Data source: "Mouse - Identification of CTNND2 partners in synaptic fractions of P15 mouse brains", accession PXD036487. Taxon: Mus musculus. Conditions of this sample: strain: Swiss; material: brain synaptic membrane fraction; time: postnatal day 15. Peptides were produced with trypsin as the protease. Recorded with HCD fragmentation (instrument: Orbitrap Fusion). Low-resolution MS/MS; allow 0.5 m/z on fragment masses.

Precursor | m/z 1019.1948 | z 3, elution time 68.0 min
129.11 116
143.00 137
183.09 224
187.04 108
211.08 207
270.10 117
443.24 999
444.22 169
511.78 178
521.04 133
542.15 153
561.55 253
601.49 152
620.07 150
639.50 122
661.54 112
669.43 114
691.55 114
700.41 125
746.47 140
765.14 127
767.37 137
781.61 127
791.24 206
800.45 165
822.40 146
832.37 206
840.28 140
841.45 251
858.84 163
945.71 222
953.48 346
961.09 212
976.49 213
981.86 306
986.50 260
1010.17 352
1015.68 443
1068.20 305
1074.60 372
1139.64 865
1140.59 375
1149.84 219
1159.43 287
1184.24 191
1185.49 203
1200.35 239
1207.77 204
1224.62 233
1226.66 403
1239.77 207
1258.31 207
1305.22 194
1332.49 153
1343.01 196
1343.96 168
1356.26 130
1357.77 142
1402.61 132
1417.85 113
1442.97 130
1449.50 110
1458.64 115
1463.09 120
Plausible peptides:
  RLSVQGQAISVVGSQSTMSPLEEEVPQAK	0.99
Modifications: none | Elemental formula: C129H219N37O46S | Calculated mass: 3054.5656 Da | Error: -1.0 ppm | Intensity explained: 31% | Backbone bonds with an ion: 9 of 28 | From protein: Symplekin (Sympk, Q80X82) | Location: 492-520 | Taxon: Mus musculus | Observed mass: 3054.563 Da | Residues whose order the peaks leave open: R1-L2, S3-I9, G13-S16, S19-E22, E23-V25, P26-K29
Labelled peaks: 129.11 (a1 or y1-18) | 270.10 (b2) | 443.24 (y4) | 444.22 (y4 iso1) | 521.04 (b10^2) | 620.07 (b12^2) | 800.45 (y7) | 822.40 (b8-18) | 841.45 (b17-17^2 or b17-18^2) | 953.48 (b9) | 1139.64 (b11 or y10) | 1184.24 (b23-18^2) | 1226.66 (y11) | 1357.77 (y12) | 1458.64 (y13)